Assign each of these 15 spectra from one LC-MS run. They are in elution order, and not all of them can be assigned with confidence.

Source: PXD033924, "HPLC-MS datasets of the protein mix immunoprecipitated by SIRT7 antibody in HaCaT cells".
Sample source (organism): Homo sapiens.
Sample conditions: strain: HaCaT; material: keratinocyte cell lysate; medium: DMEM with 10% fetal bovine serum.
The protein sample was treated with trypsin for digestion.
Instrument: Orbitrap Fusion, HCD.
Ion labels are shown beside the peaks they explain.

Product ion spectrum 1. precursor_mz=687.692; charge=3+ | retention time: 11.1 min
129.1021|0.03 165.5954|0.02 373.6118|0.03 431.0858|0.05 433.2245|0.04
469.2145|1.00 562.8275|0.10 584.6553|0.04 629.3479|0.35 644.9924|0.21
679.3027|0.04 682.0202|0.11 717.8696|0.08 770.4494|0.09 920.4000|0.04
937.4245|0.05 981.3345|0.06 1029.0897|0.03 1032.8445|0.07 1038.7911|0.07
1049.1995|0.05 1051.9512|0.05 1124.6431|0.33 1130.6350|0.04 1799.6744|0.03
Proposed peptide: no peptide assigned

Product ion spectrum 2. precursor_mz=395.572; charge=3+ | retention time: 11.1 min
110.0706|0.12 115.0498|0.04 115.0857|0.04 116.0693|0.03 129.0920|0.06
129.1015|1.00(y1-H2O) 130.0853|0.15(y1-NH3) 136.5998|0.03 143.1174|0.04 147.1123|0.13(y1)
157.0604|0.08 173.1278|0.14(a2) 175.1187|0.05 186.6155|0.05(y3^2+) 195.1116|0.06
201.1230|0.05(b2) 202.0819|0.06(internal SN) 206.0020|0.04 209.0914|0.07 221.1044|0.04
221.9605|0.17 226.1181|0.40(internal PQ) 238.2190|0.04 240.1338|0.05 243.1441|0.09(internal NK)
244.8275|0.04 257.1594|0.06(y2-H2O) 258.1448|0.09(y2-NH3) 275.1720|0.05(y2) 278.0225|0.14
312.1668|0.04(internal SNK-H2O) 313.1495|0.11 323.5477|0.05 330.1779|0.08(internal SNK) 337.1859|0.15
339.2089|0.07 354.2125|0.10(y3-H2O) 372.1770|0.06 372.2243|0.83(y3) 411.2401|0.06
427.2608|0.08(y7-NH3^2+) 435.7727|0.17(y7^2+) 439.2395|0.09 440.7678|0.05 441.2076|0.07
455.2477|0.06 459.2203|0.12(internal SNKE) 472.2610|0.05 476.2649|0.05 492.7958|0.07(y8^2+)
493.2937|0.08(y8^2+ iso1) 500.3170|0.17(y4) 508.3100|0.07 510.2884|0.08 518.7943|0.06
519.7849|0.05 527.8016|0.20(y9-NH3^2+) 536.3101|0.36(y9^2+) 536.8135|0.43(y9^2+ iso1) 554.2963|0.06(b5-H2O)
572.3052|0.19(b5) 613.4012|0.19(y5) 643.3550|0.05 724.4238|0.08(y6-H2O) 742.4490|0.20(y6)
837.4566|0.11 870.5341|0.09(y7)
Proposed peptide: LSNKELKPQK (prob. 0.99)
Molecular formula: C52H93N15O16
Bonds covered: 9 of 9
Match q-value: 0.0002
From protein: DNA topoisomerase 2-alpha (TOP2A, P11388)
Taxon: Homo sapiens

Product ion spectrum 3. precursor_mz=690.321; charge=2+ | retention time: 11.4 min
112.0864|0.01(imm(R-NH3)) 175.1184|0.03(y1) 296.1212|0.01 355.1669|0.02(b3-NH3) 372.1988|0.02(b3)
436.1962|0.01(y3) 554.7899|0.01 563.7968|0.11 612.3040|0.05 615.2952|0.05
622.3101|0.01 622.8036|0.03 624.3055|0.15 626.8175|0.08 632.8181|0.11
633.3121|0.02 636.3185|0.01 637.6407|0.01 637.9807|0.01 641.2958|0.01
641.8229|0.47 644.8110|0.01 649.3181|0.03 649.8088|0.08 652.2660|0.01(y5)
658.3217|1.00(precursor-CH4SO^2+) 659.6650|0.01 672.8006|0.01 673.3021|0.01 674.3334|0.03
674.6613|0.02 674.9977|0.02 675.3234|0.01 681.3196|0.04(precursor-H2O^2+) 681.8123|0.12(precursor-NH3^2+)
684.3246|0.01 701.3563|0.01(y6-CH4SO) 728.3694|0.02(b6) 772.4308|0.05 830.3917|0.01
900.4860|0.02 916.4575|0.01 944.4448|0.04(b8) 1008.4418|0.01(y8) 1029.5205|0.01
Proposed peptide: NTRNEISEM[Oxidation]NR (prob. 0.99)
Molecular formula: C52H90N20O22S
Bonds covered: 4 of 10
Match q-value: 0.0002
From protein: Keratin, type II cytoskeletal 7 (KRT7, P08729)
Taxon: Homo sapiens

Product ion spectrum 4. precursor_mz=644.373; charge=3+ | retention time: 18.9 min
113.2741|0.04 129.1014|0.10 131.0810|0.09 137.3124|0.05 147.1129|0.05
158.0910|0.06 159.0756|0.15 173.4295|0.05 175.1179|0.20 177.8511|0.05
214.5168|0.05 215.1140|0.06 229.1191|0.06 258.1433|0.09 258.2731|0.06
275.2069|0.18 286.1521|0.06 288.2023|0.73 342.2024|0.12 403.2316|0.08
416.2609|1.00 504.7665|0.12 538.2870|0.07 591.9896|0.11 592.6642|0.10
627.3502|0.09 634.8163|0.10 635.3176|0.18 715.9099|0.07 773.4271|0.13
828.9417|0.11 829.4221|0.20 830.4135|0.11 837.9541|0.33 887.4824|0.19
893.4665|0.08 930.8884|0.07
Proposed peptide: unknown

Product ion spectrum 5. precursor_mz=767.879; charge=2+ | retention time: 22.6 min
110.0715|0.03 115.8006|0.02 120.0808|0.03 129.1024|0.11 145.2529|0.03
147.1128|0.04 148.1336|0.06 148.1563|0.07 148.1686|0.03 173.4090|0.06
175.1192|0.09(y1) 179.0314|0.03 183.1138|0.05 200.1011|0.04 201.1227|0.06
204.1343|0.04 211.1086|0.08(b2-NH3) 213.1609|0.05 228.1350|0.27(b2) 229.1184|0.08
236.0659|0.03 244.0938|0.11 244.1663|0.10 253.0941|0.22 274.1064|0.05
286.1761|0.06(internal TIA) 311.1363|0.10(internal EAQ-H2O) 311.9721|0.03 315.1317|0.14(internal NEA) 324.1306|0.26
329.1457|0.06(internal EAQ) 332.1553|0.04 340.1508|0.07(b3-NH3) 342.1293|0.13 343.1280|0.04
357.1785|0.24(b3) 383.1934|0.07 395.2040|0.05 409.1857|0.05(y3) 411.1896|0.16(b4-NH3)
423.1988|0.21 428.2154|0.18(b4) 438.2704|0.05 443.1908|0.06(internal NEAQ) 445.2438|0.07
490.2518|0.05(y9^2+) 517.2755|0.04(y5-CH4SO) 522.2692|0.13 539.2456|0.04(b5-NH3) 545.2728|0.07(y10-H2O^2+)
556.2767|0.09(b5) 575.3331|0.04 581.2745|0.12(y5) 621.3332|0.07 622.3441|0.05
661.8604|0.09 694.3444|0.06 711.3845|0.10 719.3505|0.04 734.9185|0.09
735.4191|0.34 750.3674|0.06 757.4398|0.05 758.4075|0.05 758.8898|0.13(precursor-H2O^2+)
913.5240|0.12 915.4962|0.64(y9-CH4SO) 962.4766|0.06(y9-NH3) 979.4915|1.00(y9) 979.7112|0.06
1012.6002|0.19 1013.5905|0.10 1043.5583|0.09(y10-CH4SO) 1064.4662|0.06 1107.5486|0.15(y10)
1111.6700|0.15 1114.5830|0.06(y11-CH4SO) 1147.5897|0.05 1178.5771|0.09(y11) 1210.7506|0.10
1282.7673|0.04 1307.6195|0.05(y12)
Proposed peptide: LNEAQPSTIATSM[Oxidation]R (prob. 0.99)
Molecular formula: C62H107N19O24S
Bonds covered: 7 of 13
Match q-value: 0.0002
From protein: Eukaryotic translation initiation factor 6 (EIF6, P56537)
Taxon: Homo sapiens

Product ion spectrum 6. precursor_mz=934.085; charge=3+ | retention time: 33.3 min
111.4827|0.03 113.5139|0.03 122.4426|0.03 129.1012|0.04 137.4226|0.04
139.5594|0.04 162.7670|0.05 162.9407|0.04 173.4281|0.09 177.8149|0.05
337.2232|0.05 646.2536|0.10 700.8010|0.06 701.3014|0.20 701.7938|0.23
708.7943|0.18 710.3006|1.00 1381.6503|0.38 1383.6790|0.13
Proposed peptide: unassigned

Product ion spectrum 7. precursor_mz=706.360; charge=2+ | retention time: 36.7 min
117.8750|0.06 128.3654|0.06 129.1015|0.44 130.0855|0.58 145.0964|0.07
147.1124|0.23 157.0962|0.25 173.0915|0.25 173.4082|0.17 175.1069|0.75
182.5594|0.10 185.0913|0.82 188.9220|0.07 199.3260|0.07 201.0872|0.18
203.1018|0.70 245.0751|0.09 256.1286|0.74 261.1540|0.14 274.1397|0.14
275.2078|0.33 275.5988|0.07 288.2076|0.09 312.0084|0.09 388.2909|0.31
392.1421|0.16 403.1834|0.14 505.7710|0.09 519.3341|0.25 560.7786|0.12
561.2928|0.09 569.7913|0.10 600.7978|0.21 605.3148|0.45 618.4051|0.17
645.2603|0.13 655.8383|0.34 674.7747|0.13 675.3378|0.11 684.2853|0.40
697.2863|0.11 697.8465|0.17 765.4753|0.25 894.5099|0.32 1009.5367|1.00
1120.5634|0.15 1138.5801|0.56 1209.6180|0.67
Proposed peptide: no confident match
Part of the spectrum fits: TTAENEFVMLKK (2+, m/z 705.87): 147.1124 is y1, 203.1018 is b2, 274.1397 is b3, 275.2078 is y2, 388.2909 is y3, 403.1834 is b4, 519.3341 is y4, 618.4051 is y5, 894.5099 is y7

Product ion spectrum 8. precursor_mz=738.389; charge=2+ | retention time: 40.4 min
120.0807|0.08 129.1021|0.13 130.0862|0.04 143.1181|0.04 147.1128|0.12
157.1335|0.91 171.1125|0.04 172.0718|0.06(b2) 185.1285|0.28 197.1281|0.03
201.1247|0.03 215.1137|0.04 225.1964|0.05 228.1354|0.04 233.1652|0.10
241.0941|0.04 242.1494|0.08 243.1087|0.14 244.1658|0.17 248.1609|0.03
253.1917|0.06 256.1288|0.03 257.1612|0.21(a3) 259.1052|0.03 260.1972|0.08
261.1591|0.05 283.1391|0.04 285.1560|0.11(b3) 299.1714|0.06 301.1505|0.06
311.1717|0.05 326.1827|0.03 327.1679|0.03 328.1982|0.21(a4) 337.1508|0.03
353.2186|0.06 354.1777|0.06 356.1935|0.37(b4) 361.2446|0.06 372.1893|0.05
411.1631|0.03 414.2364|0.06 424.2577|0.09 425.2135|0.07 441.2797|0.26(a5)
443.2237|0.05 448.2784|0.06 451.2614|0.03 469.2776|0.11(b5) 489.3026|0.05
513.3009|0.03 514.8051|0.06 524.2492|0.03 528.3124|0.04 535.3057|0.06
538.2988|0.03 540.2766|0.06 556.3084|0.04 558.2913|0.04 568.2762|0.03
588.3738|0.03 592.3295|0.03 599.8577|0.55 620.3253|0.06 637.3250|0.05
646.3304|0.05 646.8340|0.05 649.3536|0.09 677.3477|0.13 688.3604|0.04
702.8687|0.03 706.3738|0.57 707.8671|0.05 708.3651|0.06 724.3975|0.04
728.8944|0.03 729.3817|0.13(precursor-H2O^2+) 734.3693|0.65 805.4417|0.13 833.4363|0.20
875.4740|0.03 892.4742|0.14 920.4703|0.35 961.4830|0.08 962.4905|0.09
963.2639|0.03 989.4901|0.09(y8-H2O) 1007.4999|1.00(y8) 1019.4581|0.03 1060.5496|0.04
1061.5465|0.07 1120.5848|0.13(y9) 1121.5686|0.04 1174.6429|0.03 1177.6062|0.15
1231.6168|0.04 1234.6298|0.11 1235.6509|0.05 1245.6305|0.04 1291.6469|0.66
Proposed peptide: NGIALRHPEDPTR (prob. 0.70)
Another precursor seems to contribute: DGKLVSESSDVLPK (2+, m/z 737.39): 147.1128 is y1, 244.1658 is y2, 301.1505 is b3, 414.2364 is b4, 513.3009 is b5, 961.4830 is y9, 1060.5496 is y10

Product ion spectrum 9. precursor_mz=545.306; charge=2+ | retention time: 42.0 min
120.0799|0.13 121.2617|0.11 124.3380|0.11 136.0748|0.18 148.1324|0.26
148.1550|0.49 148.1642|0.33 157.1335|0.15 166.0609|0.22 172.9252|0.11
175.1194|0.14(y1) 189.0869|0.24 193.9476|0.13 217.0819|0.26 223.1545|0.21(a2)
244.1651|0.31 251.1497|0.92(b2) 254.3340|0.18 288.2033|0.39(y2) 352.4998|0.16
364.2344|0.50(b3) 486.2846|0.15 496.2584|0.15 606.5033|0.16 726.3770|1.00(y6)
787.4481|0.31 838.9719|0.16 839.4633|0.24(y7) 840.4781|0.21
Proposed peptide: IHIPEPDLR (prob. 0.98)
Molecular formula: C49H80N14O14
Bonds covered: 4 of 8
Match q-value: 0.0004
From protein: Forkhead box protein K1 (FOXK1, P85037)
Taxon: Homo sapiens

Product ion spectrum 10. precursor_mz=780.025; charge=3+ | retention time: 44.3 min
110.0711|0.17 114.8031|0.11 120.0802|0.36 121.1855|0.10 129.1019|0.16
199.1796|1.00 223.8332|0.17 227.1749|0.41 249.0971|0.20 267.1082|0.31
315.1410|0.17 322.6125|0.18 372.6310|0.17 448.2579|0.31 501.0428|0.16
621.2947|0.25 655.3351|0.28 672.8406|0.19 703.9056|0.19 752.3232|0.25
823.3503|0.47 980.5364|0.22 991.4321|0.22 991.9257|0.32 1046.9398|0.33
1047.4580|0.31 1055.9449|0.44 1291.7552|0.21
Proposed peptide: no peptide assigned

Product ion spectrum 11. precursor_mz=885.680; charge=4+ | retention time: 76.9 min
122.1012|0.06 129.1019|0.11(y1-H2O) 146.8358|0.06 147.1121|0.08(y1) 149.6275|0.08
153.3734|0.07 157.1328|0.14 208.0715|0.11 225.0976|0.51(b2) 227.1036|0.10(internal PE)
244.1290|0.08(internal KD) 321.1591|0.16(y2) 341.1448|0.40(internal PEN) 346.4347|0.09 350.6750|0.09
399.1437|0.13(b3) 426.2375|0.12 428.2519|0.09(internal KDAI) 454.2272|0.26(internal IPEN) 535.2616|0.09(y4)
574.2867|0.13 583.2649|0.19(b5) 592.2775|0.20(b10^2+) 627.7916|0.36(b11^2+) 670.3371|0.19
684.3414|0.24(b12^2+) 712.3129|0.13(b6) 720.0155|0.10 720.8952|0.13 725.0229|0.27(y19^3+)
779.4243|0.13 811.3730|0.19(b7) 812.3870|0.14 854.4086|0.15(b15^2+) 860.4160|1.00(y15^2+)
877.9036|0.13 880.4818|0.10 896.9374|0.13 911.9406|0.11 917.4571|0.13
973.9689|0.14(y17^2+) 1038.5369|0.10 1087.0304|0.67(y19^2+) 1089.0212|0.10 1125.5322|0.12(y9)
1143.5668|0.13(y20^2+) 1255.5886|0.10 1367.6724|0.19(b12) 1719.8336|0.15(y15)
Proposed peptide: SHC[+71.0371]IAEVEKDAIPENLPPLTADFAEDKDVC[+71.0371]K (prob. 0.90)
From protein: Albumin (ALB, P02769)
Taxon: Bos taurus

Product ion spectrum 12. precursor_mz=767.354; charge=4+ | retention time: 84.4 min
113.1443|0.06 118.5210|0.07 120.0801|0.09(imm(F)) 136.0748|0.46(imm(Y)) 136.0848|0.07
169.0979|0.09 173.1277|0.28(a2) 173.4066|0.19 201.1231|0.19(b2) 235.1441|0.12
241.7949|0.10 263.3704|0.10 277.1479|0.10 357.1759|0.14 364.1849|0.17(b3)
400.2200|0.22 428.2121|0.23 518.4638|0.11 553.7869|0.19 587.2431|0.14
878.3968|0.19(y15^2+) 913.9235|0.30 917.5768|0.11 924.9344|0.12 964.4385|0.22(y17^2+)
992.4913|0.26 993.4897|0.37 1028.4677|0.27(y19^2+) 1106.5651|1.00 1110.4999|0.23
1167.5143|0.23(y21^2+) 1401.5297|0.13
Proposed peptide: SIYVGNVDYGATAEELEAHFHGC[+71.0371]GSVNR (prob. 0.90)

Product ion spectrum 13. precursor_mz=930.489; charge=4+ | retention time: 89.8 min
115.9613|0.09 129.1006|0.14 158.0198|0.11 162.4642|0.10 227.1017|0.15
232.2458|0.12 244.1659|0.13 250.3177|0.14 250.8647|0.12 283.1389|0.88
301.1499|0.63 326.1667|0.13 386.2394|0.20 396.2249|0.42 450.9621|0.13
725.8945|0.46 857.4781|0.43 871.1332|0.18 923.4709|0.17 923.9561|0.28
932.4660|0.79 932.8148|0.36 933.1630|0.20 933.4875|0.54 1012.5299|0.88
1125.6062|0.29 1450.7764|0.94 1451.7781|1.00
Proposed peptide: not identified

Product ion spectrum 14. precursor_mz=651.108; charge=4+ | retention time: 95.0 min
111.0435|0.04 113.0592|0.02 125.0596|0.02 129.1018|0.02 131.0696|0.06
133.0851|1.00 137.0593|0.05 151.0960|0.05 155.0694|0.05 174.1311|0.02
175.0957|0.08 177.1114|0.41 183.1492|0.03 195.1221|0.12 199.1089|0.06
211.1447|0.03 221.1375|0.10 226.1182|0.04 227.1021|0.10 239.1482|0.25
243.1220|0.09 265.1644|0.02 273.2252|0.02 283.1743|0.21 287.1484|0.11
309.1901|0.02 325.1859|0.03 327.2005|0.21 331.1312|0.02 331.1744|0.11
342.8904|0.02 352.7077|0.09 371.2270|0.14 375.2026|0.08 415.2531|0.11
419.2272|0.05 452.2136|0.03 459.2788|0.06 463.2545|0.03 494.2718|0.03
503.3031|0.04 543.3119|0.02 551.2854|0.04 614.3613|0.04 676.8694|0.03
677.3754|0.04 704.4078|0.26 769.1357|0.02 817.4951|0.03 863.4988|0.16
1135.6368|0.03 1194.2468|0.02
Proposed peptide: not identified

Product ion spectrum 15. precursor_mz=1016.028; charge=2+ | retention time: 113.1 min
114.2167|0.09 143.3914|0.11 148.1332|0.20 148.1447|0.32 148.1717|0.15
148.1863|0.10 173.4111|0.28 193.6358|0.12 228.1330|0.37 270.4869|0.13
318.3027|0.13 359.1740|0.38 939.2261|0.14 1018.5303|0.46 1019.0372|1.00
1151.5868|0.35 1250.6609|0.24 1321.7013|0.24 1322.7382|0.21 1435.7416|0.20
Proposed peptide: unassigned